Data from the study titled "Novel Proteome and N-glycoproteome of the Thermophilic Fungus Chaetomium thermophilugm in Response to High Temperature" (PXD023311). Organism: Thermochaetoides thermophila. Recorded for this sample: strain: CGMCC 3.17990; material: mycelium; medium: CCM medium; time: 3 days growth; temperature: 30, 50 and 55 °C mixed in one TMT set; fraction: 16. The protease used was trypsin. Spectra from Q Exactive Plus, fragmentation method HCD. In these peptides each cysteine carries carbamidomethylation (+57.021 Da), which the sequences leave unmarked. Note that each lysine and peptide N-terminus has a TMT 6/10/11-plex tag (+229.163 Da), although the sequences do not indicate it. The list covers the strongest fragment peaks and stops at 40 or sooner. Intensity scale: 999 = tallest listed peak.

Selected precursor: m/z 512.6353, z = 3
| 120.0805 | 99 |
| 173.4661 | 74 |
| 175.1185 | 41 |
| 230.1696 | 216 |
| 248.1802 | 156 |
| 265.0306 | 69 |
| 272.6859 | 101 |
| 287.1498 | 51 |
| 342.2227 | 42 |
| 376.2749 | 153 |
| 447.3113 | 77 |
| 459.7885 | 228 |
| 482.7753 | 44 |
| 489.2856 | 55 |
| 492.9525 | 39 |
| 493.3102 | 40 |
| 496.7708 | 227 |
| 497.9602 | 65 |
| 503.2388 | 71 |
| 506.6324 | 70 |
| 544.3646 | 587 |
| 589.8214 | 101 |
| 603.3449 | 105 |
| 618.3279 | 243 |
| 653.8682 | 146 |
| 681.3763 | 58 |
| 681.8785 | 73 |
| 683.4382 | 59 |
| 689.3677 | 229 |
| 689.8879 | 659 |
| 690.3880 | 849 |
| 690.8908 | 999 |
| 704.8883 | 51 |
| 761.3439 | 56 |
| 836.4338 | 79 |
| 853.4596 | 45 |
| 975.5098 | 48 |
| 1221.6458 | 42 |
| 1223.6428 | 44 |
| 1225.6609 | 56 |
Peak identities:
376.2749 y1
447.3113 y2
544.3646 y3
272.6859 y3(2+)
459.7885 y6(2+)
603.3449 y9(2+)
489.2856 b3
618.3279 b4
689.3677 b5
836.4338 b6
496.7708 b7(2+)
683.4382 y4-NH3
342.2227 y4-NH3(2+)
975.5098 b7-NH3
506.6324 precursor-H2O(3+)
120.0805 Imm-F
230.1696 cleaved tag
Best candidate: TSAEAFRPAK
How sure: firm
Other candidates: none found
PTMs: only the fixed ones; Molecular formula: C63[13C]8H116N16[15N]2O19; Calculated mass: 1534.8873 Da; Error: -2.1 ppm; Matched intensity: 41%; Backbone bonds with an ion: 8 of 9; Protein: Nucleoporin NUP84 (NUP84, G0SER9); Precursor neutral mass: 1534.884 Da; Stretches of unproven order: S2-A3